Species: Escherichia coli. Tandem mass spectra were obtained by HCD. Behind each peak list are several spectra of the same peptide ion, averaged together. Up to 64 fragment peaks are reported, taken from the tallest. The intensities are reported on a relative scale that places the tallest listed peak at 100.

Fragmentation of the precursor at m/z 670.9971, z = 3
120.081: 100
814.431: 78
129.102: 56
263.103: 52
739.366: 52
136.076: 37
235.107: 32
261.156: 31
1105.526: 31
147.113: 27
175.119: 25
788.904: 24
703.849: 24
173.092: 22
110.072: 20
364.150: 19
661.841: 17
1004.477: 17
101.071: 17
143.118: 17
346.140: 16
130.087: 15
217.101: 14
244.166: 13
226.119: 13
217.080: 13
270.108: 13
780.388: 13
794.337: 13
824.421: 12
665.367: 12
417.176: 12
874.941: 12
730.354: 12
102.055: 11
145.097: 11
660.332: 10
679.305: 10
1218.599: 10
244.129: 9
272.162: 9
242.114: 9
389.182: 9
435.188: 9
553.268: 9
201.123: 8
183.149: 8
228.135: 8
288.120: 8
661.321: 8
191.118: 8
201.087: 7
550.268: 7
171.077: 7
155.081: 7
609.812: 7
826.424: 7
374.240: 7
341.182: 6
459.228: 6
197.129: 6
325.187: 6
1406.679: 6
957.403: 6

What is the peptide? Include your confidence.
FDTAVASTITSHDAGYINK (prob. 0.99)

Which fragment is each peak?
110.072 -> imm(H), 120.081 -> imm(F), 129.102 -> y1-H2O, 130.087 -> y1-NH3, 136.076 -> imm(Y), 145.097 -> int TA-CO, 147.113 -> y1, 155.081 -> int TA-H2O, 173.092 -> int TA, 217.080 -> int DT, 228.135 -> int IN, 235.107 -> a2, 244.129 -> y2-NH3, 261.156 -> y2, 263.103 -> b2, 270.108 -> int DTA-H2O, 272.162 -> int TAV, 288.120 -> int DTA, 346.140 -> b3-H2O, 364.150 -> b3, 374.240 -> y3, 417.176 -> b4-H2O, 435.188 -> b4, 459.228 -> y8(2+), 553.268 -> y10(2+), 609.812 -> y11(2+), 660.332 -> y12(2+), 665.367 -> y6, 703.849 -> y13(2+), 739.366 -> y14(2+), 780.388 -> y7, 788.904 -> y15(2+), 824.421 -> y16(2+), 874.941 -> y17(2+), 1004.477 -> y9, 1105.526 -> y10, 1406.679 -> y13

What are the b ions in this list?
b2, b3 and b4.

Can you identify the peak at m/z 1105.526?
Ion y10 is the peak at m/z 1105.526: the last 10 residues (TSHDAGYINK), charge 1+.